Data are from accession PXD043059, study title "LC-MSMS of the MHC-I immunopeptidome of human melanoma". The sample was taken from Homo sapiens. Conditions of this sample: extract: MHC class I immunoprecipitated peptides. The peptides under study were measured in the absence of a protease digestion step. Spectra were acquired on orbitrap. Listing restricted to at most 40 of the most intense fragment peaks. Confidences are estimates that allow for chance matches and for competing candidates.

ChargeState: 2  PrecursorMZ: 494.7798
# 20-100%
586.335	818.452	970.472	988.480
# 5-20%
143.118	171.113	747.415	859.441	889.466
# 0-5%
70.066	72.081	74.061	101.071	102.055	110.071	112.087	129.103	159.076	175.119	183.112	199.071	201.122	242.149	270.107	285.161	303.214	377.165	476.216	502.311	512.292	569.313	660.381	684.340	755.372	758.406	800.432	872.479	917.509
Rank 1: AVASGTAKGAR
Chance of being right: 0.99
Modified residues: none; Elemental formula: C40H73N15O14; Precursor mass error: -1.1 ppm; Explained intensity: 45%; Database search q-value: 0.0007; Organism: Homo sapiens; Neutral mass: 987.545 Da; Residues whose order the peaks leave open: G5-T6, A7-A10
Annotated peaks: 175.119 (y1), 502.311 (y5), 660.381 (y7), 747.415 (y8), 818.452 (y9), 917.509 (y10), 171.113 (b2), 242.149 (b3), 586.335 (y6-NH3), 800.432 (y9-H2O), 143.118 (a2), 159.076 (int AS), 72.081 (V immonium), 74.061 (T immonium), 112.087 (R-NH3 immonium)